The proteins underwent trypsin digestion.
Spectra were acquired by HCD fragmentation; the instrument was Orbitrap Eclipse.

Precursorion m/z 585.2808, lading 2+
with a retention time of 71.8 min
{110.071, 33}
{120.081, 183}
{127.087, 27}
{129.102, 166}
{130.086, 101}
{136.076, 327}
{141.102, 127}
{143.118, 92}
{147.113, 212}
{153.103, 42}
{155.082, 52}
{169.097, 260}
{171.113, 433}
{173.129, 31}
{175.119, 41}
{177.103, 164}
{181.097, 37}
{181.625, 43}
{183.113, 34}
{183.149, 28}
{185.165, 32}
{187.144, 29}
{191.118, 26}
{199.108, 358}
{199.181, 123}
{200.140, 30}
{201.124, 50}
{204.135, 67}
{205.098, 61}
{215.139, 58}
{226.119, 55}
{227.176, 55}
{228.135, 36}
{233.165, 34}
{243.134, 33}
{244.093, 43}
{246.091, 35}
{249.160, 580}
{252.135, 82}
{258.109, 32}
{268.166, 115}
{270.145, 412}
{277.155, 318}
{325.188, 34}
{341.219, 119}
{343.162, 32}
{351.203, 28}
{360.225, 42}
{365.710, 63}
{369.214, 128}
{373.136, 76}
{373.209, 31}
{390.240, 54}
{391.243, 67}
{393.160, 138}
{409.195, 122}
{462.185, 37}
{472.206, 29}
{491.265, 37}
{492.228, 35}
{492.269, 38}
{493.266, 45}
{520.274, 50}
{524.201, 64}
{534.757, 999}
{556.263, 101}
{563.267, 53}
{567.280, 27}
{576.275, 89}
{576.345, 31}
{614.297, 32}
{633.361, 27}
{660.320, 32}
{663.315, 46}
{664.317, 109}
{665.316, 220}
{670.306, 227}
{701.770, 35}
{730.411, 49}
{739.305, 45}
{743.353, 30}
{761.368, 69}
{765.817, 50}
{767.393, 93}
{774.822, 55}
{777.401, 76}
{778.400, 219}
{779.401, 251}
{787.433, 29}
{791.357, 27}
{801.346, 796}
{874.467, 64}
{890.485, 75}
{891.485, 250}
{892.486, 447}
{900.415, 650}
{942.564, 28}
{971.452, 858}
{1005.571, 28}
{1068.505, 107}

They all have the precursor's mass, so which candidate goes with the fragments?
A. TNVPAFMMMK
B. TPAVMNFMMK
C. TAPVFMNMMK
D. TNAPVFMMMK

The peptide is TPAVMNFMMK (B). In terms of matched b and y ions, the counts are 5 for A, 14 for B, 9 for C and 5 for D.

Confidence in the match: 0.99
Peak annotations: immonium F at 120.081; y1-H2O at 129.102; y1-NH3 at 130.086; int(PA-CO) at 141.102; y1 at 147.113; int(PA) at 169.097; a2 at 171.113; b2-H2O at 181.097; b2 at 199.108; int(MN) at 246.091; b3-H2O at 252.135; int(PAV) at 268.166; b3 at 270.145; a4 at 341.219; b4-H2O at 351.203; b4 at 369.214; int(MNF) at 393.160; y3 at 409.195; int(VMNF) at 492.228; int(MNFM) at 524.201; y9(2+) at 534.757; y4 at 556.263; precursor-H2O(2+) at 576.275; b6 at 614.297; int(PAVMNF) at 660.320; y5 at 670.306; b7-H2O at 743.353; b7 at 761.368; y6 at 801.346; y7 at 900.415; y8 at 971.452; y9 at 1068.505